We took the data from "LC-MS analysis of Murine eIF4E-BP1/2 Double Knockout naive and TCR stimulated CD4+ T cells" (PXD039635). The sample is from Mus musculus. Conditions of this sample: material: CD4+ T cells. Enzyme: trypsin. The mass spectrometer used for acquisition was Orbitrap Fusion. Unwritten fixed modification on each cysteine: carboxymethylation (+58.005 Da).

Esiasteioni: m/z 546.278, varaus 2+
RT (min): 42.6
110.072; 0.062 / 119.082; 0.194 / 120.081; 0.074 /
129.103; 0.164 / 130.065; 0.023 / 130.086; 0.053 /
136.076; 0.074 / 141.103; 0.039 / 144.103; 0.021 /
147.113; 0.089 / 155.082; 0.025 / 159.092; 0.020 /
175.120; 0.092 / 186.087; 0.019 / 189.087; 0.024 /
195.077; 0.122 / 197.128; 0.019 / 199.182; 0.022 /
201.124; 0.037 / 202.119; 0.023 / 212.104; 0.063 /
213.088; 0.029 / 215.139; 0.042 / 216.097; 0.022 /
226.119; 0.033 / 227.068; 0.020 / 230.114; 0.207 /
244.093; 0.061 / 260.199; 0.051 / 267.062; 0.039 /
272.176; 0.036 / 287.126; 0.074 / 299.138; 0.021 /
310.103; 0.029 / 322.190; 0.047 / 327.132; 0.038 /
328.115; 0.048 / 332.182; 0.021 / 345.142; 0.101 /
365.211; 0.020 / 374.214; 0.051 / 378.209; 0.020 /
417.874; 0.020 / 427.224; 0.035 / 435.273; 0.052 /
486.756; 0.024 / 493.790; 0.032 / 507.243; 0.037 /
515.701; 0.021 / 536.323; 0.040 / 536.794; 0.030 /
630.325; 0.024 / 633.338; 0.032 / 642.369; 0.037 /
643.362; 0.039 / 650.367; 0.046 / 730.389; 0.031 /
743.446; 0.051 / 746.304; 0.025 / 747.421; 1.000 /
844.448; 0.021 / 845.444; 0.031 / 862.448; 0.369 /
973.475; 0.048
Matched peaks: Imm-F (120.081); y1+ (175.120); int. TI-H2O (197.128); a2+ (202.119); b2-H2O+ (212.104); b2-NH3+ (213.088); int. TI (215.139); int. NT (216.097); b2+ (230.114); int. QD (244.093); y2+ (322.190); b3-H2O+ (327.132); b3-NH3+ (328.115); b3+ (345.142); y6-H2O++ (365.211); y6++ (374.214); y3+ (435.273); y8-H2O++ (486.756); y4+ (536.323); y5-NH3+ (633.338); y5+ (650.367); y6-NH3+ (730.389); y6+ (747.421); y7+ (862.448); y8-NH3+ (973.475)
Proposed peptide: TQDPNTIFR (0.99)
Theoretical neutral mass: 1090.5407 Da; Intensity explained: 60%; Bond coverage: 7 of 8; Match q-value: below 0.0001; Source protein: Ras GTPase-activating protein 3 (Rasa3, Q60790); Measured neutral mass: 1090.541 Da; Order not fixed by the main ion series: T1-Q2